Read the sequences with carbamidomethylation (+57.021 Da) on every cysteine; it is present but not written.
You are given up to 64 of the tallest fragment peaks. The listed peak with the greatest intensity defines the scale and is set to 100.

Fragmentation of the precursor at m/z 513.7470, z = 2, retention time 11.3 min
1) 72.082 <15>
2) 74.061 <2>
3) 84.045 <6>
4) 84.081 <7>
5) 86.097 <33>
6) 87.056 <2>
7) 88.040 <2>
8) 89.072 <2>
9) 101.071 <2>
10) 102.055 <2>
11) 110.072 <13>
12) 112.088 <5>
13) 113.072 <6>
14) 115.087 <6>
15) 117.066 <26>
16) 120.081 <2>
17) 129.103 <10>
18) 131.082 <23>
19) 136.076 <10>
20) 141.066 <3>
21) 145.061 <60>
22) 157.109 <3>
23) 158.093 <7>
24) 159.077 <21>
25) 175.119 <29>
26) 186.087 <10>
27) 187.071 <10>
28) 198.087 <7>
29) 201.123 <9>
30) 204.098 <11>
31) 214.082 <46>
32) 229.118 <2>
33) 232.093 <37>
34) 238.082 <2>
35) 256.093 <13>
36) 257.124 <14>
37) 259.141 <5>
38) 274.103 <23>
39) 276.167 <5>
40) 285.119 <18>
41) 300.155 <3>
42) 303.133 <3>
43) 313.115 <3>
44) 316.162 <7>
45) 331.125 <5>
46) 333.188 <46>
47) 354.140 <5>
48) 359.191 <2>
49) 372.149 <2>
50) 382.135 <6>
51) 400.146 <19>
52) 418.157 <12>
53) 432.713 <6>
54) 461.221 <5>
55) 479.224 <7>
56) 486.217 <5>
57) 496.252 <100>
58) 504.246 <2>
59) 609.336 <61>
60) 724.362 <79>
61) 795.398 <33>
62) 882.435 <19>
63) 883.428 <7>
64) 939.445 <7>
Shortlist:
* SGSADIYGTR (prob. 0.99)
Modified residues: none
Formula: C42H67N13O17
Calculated monoisotopic mass: 1025.4778 Da
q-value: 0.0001
Protein: Uncharacterized protein (MXAN_5391, Q1D1D5)
Order not fixed by the main ion series: none
Peak identities:
| m/z | ion |
|---|---|
| 175.119 | y1+ +R |
| 276.167 | y2+ +T |
| 333.188 | y3+ +G |
| 496.252 | y4+ +Y |
| 609.336 | y5+ +I |
| 724.362 | y6+ +D |
| 795.398 | y7+ +A |
| 882.435 | y8+ +S |
| 939.445 | y9+ +G |
| 145.061 | b2+ +SG |
| 232.093 | b3+ +S |
| 303.133 | b4+ +A |
| 418.157 | b5+ +D |
| 157.109 | y1-H2O+ |
| 158.093 | y1-NH3+ |
| 259.141 | y2-NH3+ |
| 316.162 | y3-NH3+ |
| 479.224 | y4-NH3+ |
| 432.713 | y8-H2O++ |
| 461.221 | y9-H2O++ |
| 214.082 | b3-H2O+ |
| 285.119 | b4-H2O+ |
| 400.146 | b5-H2O+ |
| 117.066 | a2+ |
| 204.098 | a3+ |
| 131.082 | internal-SA-CO |
| 141.066 | internal-SA-H2O |
| 159.077 | internal-SA |
| 187.071 | internal-AD |
| 201.123 | internal-DI-CO |
| 229.118 | internal-DI |
| 256.093 | internal-SAD-H2O |
| 274.103 | internal-SAD |
| 300.155 | internal-ADI |
| 331.125 | internal-GSAD |
| 74.061 | immonium T |
| 86.097 | immonium L/I |
| 88.040 | immonium D |
| 112.088 | immonium R-NH3 |
| 136.076 | immonium Y |

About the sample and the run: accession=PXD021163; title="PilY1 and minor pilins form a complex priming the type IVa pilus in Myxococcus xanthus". In terms of species, the sample is from Myxococcus xanthus DK 1622. Sample details: strain: DK1622 derivative. Peptides were produced with trypsin as the protease. What were the spectra measured on? Q Exactive.